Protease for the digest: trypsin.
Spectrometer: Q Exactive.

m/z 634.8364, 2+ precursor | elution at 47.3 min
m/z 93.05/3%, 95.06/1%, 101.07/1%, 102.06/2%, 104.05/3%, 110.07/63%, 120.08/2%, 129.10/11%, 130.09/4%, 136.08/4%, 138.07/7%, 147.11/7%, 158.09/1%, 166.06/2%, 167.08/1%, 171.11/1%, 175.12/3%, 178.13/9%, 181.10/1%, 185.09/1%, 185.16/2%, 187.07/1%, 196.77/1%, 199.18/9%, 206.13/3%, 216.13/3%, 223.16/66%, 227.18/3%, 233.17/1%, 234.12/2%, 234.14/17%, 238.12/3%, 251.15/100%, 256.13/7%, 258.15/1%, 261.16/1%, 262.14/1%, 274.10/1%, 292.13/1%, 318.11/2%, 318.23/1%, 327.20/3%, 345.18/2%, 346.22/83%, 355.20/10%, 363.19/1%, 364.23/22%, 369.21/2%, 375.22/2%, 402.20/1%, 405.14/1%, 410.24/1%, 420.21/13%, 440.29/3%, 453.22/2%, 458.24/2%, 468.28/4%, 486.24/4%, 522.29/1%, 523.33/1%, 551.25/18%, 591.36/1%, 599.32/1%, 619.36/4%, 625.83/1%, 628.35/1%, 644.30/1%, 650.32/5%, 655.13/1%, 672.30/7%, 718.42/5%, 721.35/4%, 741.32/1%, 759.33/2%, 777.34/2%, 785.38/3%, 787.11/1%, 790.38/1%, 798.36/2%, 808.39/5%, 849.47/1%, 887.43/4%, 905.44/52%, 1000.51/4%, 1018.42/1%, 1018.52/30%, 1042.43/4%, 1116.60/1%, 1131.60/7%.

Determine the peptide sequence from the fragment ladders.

The precursor, m/z 634.8364 with charge state 2+, has neutral mass 1267.658 Da.

y series, C-terminal end first, starting from the mass of water plus a proton (19.018):
y1 147.11: +128.09 = K
y2 234.14: +87.03 = S
y3 363.19: +129.05 = E
y4 420.21: +57.02 = G
y5 551.25: +131.04 = M
y6 650.32: +99.07 = V
y7 721.35: +71.03 = A
y8 808.39: +87.04 = S
y9 905.44: +97.05 = P
y10 1018.52: +113.08 = L/I
y11 1131.60: +113.08 = L/I
Whole peptide (MH+) minus the last y ion: 137.07 = H

b series from the N-terminal end, starting value H+ (1.007):
b2 251.15: +250.14 = a mass that would fit H + L/I
b3 364.23: +113.08 = L/I
b? 619.36: +255.13 = a stretch that the mass alone does not identify
b? 718.42: +99.06 = V
b? 849.47: +131.05 = M

HLLPSAVMGESK, calculated mass 1267.659 Da, is the peptide that was matched. The mass differences alone cannot distinguish L from I.

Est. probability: 99%
Labelled peaks: b2 (251.15), b3-H2O (346.22), a2 (223.16), imm H (110.07), y9 (905.44), y10 (1018.52), b3 (364.23), y5 (551.25), y2 (234.14), y4 (420.21), y1-H2O (129.10), PSAV internal (355.20), LL-CO internal (199.18), PSA internal (256.13), y11 (1131.60), y1 (147.11), y6 (650.32), y8 (808.39), b7 (718.42), y1-NH3 (130.09), b6 (619.36), y9-H2O (887.43), PSAVM internal (486.24), y10-H2O (1000.51), y7 (721.35), imm M (104.05), y2-H2O (216.13), LL internal (227.18), PSA-H2O internal (238.12), y9^2 (453.22), LPSA internal (369.21), imm E (102.06), y3-H2O (345.18), MGE internal (318.11), MGES internal (405.14), y8-H2O (790.38), y3 (363.19), y4-H2O (402.20), SAV internal (258.15), GES internal (274.10), b8 (849.47), a6 (591.36), GE internal (187.07), AV internal (171.11), PS-H2O internal (167.08), p-H2O^2 (625.83), PS internal (185.09)